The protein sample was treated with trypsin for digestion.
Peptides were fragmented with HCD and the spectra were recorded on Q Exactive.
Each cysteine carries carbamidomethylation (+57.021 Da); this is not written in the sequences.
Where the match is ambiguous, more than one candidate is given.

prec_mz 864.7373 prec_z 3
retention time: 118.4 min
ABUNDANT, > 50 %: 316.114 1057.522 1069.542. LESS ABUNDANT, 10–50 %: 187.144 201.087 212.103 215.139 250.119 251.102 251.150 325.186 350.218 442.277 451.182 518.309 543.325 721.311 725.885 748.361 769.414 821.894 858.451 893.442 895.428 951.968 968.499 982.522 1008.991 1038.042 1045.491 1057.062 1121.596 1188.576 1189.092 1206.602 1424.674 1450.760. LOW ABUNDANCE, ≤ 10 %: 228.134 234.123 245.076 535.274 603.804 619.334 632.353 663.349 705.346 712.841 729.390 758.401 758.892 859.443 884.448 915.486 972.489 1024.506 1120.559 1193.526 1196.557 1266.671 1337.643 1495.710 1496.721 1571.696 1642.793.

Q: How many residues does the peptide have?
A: Length: 23 residues.

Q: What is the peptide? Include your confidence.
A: AEDYPNIFFASMHPGWADTPAVR, 99%

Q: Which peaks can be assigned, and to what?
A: y4 = 442.277, y5 = 543.325, y7 = 729.390, y9 = 972.489, y10 = 1069.542, y10 2+ = 535.274, y11 = 1206.602, y11 2+ = 603.804, y12 = 1337.643, y13 = 1424.674, y13 2+ = 712.841, y14 = 1495.710, y14 2+ = 748.361, y15 = 1642.793, y15 2+ = 821.894, y16 2+ = 895.428, y17 2+ = 951.968, y18 2+ = 1008.991, y19 2+ = 1057.522, y21 2+ = 1196.557, b2 = 201.087, b3 = 316.114, internal-PN = 212.103, internal-NI = 228.134, internal-ED = 245.076, internal-PNI = 325.186, y14 M+1 = 1496.721

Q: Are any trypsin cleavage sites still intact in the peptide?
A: It has none.

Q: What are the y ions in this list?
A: y4, y5, y7, y9, y10, y11, y12, y13, y14, y15, y16, y17, y18, y19 and y21.

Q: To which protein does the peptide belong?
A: Dehydrogenase/reductase SDR family member 12 (NEMVEDRAFT_v1g187531, A7SAC3), residues 219 to 241.

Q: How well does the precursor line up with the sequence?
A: From the calculated m/z, 864.7374, an error of -0.1 ppm follows.